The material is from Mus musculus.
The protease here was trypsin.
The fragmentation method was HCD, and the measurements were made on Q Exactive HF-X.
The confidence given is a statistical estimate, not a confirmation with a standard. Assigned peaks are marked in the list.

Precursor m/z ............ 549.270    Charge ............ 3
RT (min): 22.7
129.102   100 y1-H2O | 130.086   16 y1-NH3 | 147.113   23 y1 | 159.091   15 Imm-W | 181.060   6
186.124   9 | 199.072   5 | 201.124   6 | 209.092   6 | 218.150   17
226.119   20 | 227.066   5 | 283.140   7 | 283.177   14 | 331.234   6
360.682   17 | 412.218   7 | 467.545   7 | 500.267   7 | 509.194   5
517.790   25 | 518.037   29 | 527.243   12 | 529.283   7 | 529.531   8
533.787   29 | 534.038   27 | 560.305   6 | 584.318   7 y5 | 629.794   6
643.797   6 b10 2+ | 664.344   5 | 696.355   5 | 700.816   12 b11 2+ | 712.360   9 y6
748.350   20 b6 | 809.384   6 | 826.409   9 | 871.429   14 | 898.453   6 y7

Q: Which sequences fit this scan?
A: GAYRYHWQSHNVK
Conf.: confident, 99%

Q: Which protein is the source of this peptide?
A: Unconventional myosin-Ie (Myo1e, E9Q634), residues 5 to 17.

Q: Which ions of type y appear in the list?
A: y1, y5, y6 and y7.

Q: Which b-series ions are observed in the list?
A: b6, b10 and b11.